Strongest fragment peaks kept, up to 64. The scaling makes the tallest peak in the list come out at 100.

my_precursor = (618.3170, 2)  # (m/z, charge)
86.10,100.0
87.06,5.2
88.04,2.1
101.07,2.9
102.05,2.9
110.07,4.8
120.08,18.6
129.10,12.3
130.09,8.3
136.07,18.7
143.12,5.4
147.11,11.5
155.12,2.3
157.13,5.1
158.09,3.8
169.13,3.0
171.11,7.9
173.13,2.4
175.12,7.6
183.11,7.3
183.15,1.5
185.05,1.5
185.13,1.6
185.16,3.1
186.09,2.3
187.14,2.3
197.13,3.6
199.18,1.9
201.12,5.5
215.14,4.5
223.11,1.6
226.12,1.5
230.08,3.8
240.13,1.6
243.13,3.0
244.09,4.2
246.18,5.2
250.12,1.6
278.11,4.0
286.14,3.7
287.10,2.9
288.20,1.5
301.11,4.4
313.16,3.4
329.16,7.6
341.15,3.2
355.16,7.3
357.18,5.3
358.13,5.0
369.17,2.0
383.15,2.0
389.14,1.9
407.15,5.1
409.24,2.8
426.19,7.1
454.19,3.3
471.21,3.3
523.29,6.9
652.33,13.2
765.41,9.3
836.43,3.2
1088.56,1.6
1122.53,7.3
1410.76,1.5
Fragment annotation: y1 at 147.11, y2 at 246.18, y3 at 409.24, y4 at 523.29, y5 at 652.33, y6 at 765.41, y7 at 836.43, y10 at 1122.53, b2 at 171.11, b3 at 286.14, b5 at 471.21, y1-H2O at 129.10, y1-NH3 at 130.09, b4-NH3 at 383.15, b5-NH3 at 454.19, a2 at 143.12, int. AI-CO at 157.13, int. NA-CO at 158.09, int. AI at 185.13, int. NA at 186.09, int. IE-CO at 215.14, int. DN at 230.08, int. IE at 243.13, int. EN at 244.09, int. NY-CO at 250.12, int. NY at 278.11, int. GDN at 287.10, int. DNA at 301.11, int. IEN at 357.18, int. GDNA at 358.13, int. ENY-H2O at 389.14, int. ENY at 407.15, immonium L/I at 86.10, immonium N at 87.06, immonium D at 88.04, immonium E at 102.05, immonium Y at 136.07
Candidate: IGDNAIENYVK
Posterior probability: 0.99
Elemental formula: C54H86N14O19; Calculated monoisotopic mass: 1234.6194 Da; Mass error: +0.1 ppm; Share of listed intensity explained: 73%; Protein match: Dissimilatory adenylylsulfate reductase alpha subunit (CDV28_102125, A0A521G4Q1); Residues: 77-87; Peptide ends: one end was not made by the enzyme

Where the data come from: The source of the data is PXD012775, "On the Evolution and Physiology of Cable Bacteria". Material from Candidatus Electronema was analysed. The sample: material: freshwater sediment enrichment lysate. The proteins had been digested by trypsin. Acquisition instrument: Q Exactive. Fragment peaks have been charge-reduced to 1+ wherever their charge could be determined.